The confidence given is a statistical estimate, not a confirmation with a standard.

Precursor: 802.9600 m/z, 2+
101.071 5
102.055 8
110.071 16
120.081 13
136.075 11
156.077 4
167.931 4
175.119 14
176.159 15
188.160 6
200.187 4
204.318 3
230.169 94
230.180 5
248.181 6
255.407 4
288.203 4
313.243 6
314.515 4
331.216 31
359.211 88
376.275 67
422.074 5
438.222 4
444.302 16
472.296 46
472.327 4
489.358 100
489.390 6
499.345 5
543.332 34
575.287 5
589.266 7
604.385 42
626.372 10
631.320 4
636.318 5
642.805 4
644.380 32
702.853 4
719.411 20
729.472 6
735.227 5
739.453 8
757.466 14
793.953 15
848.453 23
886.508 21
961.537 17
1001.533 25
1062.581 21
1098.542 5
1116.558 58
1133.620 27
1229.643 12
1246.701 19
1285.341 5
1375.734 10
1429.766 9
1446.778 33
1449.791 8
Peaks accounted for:
y1 +K[+229.1629]	376.275
y2 +I	489.358
y3 +D	604.385
y4 +D	719.411
y5 +E	848.453
y6 +L	961.537
y7 +T	1062.581
y8 +A	1133.620
y9 +I	1246.701
b1 +[+229.1629]-E	359.211
b2 +I	472.296
b3 +A	543.332
b4 +T	644.380
b5 +L	757.466
b6 +E	886.508
b7 +D	1001.533
b8 +D	1116.558
b9 +I	1229.643
y2-NH3	472.327
b4-H2O	626.372
b5-H2O	739.453
b8-H2O	1098.542
a1	331.216
a2	444.302
a5	729.472
p-H2O++	793.953
imm. E	102.055
intact tag	230.169
Top hit: [+229.1629]-EIATLEDDIK[+229.1629]
How sure: confident, 99%
Theoretical neutral mass: 1603.9074 Da
Matched intensity: 78%
Cleavages seen: 9 of 9
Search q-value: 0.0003
Protein match: Tektin (NEMVEDRAFT_v1g116976, A7SG13)
Residues: 289-298
Neutral mass: 1603.905 Da

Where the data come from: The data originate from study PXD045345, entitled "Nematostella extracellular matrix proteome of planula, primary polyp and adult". Organism(s): Nematostella vectensis. Conditions of this sample: material: decellularized mesoglea (extracellular matrix). Enzyme: trypsin. Instrument: Q Exactive.